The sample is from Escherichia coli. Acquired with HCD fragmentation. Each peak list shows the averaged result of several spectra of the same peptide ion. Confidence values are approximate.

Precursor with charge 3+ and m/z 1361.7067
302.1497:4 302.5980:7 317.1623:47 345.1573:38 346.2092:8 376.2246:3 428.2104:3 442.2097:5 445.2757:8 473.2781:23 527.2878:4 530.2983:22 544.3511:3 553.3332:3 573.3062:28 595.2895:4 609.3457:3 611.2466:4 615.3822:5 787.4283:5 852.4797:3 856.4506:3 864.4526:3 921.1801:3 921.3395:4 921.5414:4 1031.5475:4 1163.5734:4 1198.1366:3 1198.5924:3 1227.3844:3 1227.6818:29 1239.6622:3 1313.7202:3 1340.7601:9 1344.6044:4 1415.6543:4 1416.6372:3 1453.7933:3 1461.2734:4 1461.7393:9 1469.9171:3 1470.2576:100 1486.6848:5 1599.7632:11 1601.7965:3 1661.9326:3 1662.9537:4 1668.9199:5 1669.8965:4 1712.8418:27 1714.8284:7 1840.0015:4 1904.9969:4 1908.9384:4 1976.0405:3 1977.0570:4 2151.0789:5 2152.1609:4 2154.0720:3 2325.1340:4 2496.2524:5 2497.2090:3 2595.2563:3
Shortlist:
- LWAN(deam)ARQFRGQMSAAGFTLAGADHAIIPVMLGDAVVAQK (fairly confident, 90%)
Formula: C182H288N52O51S2 | Monoisotopic mass: 4082.0982 Da | Bonds covered: 12 of 38
Labelled peaks: 302.1497 = int(MLG), 346.2092 = y3, 445.2757 = y4, 544.3511 = y5, 615.3822 = y6, 787.4283 = y8, 1031.5475 = y10, 1227.6818 = y12, 1340.7601 = y13, 1461.2734 = y30-H2O^2, 1461.7393 = y30-NH3^2, 1470.2576 = y30^2, 1601.7965 = b14-NH3, 1661.9326 = y16, 1662.9537 = y16 iso1, 1904.9969 = y19, 1976.0405 = y20, 1977.0570 = y20 iso1